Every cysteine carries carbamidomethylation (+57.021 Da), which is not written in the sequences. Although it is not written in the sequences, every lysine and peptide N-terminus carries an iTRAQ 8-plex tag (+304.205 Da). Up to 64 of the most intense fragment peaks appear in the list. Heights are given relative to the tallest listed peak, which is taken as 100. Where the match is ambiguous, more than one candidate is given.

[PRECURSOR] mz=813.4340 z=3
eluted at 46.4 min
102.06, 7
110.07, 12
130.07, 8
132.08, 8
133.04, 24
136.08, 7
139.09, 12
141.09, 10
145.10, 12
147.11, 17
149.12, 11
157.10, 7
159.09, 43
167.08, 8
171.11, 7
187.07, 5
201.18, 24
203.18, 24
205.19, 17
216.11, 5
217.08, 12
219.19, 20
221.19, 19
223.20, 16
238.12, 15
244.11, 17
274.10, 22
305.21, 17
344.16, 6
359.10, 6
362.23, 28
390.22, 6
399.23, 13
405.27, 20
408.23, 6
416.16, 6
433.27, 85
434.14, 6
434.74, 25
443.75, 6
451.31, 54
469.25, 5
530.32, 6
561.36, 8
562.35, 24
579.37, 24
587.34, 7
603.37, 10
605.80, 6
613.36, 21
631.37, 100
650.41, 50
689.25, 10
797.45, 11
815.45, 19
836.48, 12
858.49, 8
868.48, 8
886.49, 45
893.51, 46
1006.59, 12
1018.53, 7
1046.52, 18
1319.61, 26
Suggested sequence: GAPTPSACSEGLLGWAQK
Confidence: confident, 99%
Elemental formula: C93[13C]14H172N28[15N]2O32S
Mass error: -3.4 ppm
Intensity explained: 67%
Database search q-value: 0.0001
Neutral mass: 2437.280 Da
Order taken from the database: P5-S6, S9-G11
Assignments:
102.06  imm E
133.04  imm C(cam)
159.09  imm W
171.11  GL internal
187.07  EG internal
217.08  SE internal
244.11  GW internal
305.21  cleaved tag
362.23  b1
405.27  a2
416.16  PSAC internal
433.27  b2
451.31  y1
530.32  b3
561.36  y2-H2O
562.35  y2-NH3
579.37  y2
603.37  a4
613.36  b4-H2O
631.37  b4
650.41  y3
797.45  b6-H2O
815.45  b6
836.48  y4
858.49  a7
868.48  b7-H2O
886.49  b7
893.51  y5
1006.59  y6
1018.53  a8
1046.52  b8
1319.61  b11

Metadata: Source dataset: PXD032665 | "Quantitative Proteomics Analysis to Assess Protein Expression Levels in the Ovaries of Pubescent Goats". Source species: Capra hircus. The sample: strain: Anhui white goat; material: ovary; itraq mix: prepubertal and pubertal ovaries. enzyme=trypsin. Acquisition instrument: Q Exactive HF.